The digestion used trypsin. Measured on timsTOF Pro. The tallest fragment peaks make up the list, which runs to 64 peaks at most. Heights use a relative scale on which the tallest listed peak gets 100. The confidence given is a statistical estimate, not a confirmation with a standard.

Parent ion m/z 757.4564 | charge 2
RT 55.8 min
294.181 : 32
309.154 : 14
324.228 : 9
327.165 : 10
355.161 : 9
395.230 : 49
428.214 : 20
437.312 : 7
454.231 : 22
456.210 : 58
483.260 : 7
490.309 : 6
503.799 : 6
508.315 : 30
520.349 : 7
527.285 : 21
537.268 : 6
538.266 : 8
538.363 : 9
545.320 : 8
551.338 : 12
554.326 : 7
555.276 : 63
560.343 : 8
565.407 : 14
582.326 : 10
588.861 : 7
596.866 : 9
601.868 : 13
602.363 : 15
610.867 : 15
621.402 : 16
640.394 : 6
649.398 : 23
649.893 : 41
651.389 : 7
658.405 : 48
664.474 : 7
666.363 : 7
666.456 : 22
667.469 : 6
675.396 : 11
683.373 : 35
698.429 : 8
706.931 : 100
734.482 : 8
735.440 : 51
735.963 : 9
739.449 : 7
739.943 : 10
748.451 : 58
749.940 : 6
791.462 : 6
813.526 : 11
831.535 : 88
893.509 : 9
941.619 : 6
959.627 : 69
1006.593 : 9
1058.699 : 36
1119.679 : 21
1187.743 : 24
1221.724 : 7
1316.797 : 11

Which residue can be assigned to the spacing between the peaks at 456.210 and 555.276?
The spacing comes out at 99.066. That corresponds to valine (V), residue mass 99.068.

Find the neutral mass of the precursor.
1512.898 Da; that is (m/z − 1.00728) times 2.

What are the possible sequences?
1. TPQEVKPLLLTFK (prob. 0.99)

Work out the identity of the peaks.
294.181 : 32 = y2
309.154 : 14 = b3-H2O
324.228 : 9 = int. PLL
327.165 : 10 = b3
355.161 : 9 = int. PQE
395.230 : 49 = y3
428.214 : 20 = a4
437.312 : 7 = int. PLLL
454.231 : 22 = int. PQEV
456.210 : 58 = b4
483.260 : 7 = ?
490.309 : 6 = ?
503.799 : 6 = b9 2+
508.315 : 30 = y4
520.349 : 7 = ?
527.285 : 21 = a5
537.268 : 6 = b5-H2O
538.266 : 8 = ?
538.363 : 9 = int. PLLLT
545.320 : 8 = ?
551.338 : 12 = b10-H2O 2+
554.326 : 7 = ?
555.276 : 63 = b5
560.343 : 8 = b10 2+
565.407 : 14 = ?
582.326 : 10 = int. PQEVK
588.861 : 7 = ?
596.866 : 9 = ?
601.868 : 13 = b11-H2O 2+
602.363 : 15 = ?
610.867 : 15 = b11 2+
621.402 : 16 = y5
640.394 : 6 = ?
649.398 : 23 = y11-H2O 2+
649.893 : 41 = y11-NH3 2+
651.389 : 7 = ?
658.405 : 48 = y11 2+
664.474 : 7 = ?
666.363 : 7 = ?
666.456 : 22 = ?
667.469 : 6 = ?
675.396 : 11 = b12-H2O 2+
683.373 : 35 = b6
698.429 : 8 = ?
706.931 : 100 = y12 2+
734.482 : 8 = y6
735.440 : 51 = ?
735.963 : 9 = ?
739.449 : 7 = ?
739.943 : 10 = ?
748.451 : 58 = p-H2O 2+
749.940 : 6 = ?
791.462 : 6 = ?
813.526 : 11 = y7-H2O
831.535 : 88 = y7
893.509 : 9 = b8
941.619 : 6 = y8-H2O
959.627 : 69 = y8
1006.593 : 9 = b9
1058.699 : 36 = y9
1119.679 : 21 = b10
1187.743 : 24 = y10
1221.724 : 7 = ?
1316.797 : 11 = ?

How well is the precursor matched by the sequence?
The calculated m/z is 757.4531, so the error is +4.4 ppm.